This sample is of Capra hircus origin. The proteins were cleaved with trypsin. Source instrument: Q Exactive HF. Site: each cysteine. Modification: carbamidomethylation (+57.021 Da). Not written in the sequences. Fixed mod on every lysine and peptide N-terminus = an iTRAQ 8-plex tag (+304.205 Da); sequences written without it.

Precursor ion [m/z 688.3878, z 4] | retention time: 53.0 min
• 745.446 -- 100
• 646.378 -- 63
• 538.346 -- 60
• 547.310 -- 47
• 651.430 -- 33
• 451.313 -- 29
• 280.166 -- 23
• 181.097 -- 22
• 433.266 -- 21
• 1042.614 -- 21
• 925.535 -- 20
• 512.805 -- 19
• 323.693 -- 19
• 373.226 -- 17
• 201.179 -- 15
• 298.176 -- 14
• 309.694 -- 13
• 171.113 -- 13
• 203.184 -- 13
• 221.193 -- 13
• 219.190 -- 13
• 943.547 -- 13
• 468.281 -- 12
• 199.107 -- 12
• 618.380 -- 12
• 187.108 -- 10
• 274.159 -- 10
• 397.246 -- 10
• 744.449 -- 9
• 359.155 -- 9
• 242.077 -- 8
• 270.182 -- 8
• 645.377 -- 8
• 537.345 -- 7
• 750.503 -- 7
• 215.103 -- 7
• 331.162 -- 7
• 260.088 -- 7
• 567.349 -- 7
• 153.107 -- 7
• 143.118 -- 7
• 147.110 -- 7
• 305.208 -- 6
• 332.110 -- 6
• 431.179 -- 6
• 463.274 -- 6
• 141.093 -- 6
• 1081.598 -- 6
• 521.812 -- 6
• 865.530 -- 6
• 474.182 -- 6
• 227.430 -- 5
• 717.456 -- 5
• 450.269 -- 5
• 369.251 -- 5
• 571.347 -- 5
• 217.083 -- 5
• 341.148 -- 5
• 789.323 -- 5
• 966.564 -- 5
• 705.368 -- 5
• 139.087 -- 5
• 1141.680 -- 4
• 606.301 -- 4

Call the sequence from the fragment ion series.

A neutral mass of 2749.522 Da follows from the precursor at m/z 688.3878 with charge 4+.

In the y series, reading runs from the C-terminus and begins at water plus a proton (19.018):
y1 451.313: +432.295 = K(+304.21)
y2 538.346: +87.033 = S
y3 651.430: +113.084 = L/I
y4 750.503: +99.073 = V
y5 865.530: +115.027 = D
y6 966.564: +101.034 = T
y7 1081.598: +115.034 = D
Delta (MH+ - last y): 1668.93 = residues not identified by this step

b ions read from the N-terminal end; the starting point is a proton (1.007):
b1 433.266: +432.259 = Q with the terminal +304.21
b2 547.310: +114.044 = N
b3 646.378: +99.068 = V
b4 745.446: +99.068 = V
b6 943.547: +198.101 = a gap (could be P + T, in either order)
b7 1042.614: +99.067 = V
b8 1141.680: +99.066 = V

The complement of y 1081.598 lies 528.26 from b 1141.680: residues not identified by this step

Putting the steps together: QNVV<198.101>VV<528.26>DTDVLSK. This is not a full sequence. Mass does not tell L from I, so L stands for either.

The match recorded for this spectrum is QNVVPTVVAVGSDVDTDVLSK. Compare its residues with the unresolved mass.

The gap of 198.101 is PT, calculated 198.100.
The gap of 528.26 is AVGSDV, calculated 528.254.
The whole peptide comes to 2749.532 Da, against 2749.522 measured.

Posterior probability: 99%
Peaks accounted for: [(451.313, "y1+ +K"), (538.346, "y2+ +S"), (651.430, "y3+ +L"), (750.503, "y4+ +V"), (865.530, "y5+ +D"), (966.564, "y6+ +T"), (1081.598, "y7+ +D"), (433.266, "b1+ +Q"), (547.310, "b2+ +N"), (646.378, "b3+ +V"), (745.446, "b4+ +V"), (943.547, "b6+ +PT"), (1042.614, "b7+ +V"), (1141.680, "b8+ +V"), (925.535, "b6-H2O+"), (618.380, "a3+"), (717.456, "a4+"), (143.118, "VA-CO internal"), (171.113, "VA internal"), (181.097, "PT-H2O internal"), (187.108, "DV-CO internal"), (199.107, "PT internal"), (215.103, "DV internal"), (242.077, "GSD-H2O internal"), (260.088, "GSD internal"), (270.182, "VVA internal"), (280.166, "VPT-H2O internal"), (298.176, "VPT internal"), (359.155, "VGSD internal"), (468.281, "PTVVA internal"), (567.349, "PTVVAV internal"), (305.208, "intact tag")]